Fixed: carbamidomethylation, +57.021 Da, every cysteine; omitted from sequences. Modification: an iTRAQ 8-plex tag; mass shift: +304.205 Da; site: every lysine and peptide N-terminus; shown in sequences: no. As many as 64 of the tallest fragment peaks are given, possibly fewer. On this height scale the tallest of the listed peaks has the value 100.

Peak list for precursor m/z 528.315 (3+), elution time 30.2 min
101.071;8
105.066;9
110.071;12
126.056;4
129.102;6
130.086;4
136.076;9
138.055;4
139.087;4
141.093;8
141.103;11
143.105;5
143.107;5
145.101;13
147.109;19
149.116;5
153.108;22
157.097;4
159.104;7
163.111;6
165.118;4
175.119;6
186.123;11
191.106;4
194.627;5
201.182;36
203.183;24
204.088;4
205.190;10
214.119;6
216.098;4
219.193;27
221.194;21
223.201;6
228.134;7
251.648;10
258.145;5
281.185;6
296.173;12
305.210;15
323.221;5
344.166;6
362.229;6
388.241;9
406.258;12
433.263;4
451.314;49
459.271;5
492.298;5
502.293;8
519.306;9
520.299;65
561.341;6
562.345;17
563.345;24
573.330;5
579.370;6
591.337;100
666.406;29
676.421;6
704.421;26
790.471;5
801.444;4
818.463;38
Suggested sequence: TNALNVSQK
Estimated probability: 99%
Runners-up: none
Modified residues: only the fixed ones
Molecular formula: C54[13C]14H119N19[15N]2O21
Theoretical neutral mass: 1581.9300 Da
Bonds covered: 8 of 8
Species: Capra hircus
Precursor neutral mass: 1581.923 Da
Order not fixed by the main ion series: none
Peak assignments: [(101.071, "immonium Q"), (186.123, "int NV-28"), (214.119, "int NV"), (216.098, "int SQ"), (228.134, "int LN"), (305.210, "cleaved tag"), (406.258, "b1"), (451.314, "y1"), (502.293, "b2-18"), (520.299, "b2"), (562.345, "y2-17"), (563.345, "a3"), (573.330, "b3-18"), (579.370, "y2"), (591.337, "b3"), (666.406, "y3"), (676.421, "a4"), (704.421, "b4"), (790.471, "a5"), (801.444, "b5-17"), (818.463, "b5")]

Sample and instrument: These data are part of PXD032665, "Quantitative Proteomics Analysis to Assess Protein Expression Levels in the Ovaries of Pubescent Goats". The sample derives from Capra hircus. Sample conditions: strain: Anhui white goat; material: ovary; itraq mix: prepubertal and pubertal ovaries. Proteolysis was carried out with trypsin. The measurements were made on Q Exactive HF.